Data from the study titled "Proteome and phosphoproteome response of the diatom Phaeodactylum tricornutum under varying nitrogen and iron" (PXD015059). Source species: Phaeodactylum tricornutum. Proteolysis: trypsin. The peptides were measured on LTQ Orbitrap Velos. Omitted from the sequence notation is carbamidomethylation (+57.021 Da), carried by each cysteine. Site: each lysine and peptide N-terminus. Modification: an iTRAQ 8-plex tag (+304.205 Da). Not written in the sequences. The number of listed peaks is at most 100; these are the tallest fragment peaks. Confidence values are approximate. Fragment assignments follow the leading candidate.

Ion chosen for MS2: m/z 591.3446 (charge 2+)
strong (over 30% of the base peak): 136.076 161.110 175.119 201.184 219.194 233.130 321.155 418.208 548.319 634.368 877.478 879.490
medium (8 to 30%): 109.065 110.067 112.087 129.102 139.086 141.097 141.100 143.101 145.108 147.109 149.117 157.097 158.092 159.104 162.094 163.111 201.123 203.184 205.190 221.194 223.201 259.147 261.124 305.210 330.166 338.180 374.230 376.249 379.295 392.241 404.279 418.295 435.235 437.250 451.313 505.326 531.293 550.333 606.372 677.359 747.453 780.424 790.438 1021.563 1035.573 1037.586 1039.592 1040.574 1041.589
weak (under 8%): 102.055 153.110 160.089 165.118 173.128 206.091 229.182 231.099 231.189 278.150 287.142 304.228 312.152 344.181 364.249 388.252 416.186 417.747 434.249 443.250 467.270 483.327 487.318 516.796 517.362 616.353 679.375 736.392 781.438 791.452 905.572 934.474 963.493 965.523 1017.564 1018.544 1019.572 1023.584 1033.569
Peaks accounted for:
m/z 102.055: imm E
m/z 112.087: imm R-NH3
m/z 136.076: imm Y
m/z 158.092: y1-NH3
m/z 175.119: y1
m/z 305.210: tag ion
m/z 321.155: y2-NH3
m/z 338.180: y2
m/z 364.249: a1
m/z 392.241: b1
m/z 418.208: y3-NH3
m/z 435.235: y3
m/z 487.318: b2-H2O
m/z 505.326: b2
m/z 531.293: y4-NH3
m/z 548.319: y4
m/z 606.372: a3
m/z 616.353: b3-H2O
m/z 634.368: b3
m/z 677.359: y5
m/z 747.453: b4
m/z 790.438: y6
Leading candidate: SLELPYR [almost certain]
Calculated monoisotopic mass: 1180.6759 Da
Precursor error: -1.0 ppm
Bonds covered: 6 of 6
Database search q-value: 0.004
Protein: Serine--tRNA ligase (PTTT1_LOCUS23093, A0A8J9X4W0)
Position in protein: 320-326
Species: Phaeodactylum tricornutum